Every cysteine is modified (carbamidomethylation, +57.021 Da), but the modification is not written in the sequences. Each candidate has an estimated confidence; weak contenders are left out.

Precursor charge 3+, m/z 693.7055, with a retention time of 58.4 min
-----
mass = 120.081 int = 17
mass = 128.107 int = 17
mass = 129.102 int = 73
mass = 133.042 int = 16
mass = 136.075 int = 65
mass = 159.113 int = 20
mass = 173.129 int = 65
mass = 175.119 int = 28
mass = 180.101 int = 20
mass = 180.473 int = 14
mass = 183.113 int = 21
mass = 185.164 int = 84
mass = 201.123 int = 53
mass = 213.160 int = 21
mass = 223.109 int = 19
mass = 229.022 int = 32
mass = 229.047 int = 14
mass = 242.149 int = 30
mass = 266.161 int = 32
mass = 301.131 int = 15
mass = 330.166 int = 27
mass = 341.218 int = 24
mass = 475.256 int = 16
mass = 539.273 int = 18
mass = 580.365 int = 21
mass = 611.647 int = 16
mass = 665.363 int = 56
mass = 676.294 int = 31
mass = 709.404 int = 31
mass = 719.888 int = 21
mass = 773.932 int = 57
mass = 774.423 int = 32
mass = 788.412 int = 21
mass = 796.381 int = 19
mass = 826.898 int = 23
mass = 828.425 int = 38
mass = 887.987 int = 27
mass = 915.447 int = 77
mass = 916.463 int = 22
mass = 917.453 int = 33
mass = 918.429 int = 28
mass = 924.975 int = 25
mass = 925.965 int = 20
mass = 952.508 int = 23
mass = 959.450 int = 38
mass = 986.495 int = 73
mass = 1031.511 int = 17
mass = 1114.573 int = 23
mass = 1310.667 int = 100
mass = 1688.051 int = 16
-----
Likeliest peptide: VLQYHKPVQASYFETLR - confident, 99%
Mods: none | Precursor mass error: -0.1 ppm | Explained intensity: 40% | Bonds covered: 9 of 16 | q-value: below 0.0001 | Protein match: Diphosphoinositol polyphosphate phosphohydrolase 1 (NUDT3, O95989) | Measured neutral mass: 2078.095 Da
Annotation: {"175.12": "y1", "665.36": "y5", "828.43": "y6", "986.50": "y8", "1310.67": "y11", "719.89": "y12 2+", "788.41": "y13 2+", "213.16": "b2", "341.22": "b3", "924.98": "y15-H2O 2+", "185.16": "a2", "242.15": "int(LQ)", "266.16": "int(HK)", "301.13": "int(YH)", "120.08": "imm F", "136.08": "imm Y"}

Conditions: Sampled organism(s): Homo sapiens. Experimental condition: material: frontal cortex; clinical group: Alzheimer's disease. The proteins had been digested by trypsin. Tandem mass spectra were obtained on Orbitrap Eclipse by means of HCD fragmentation.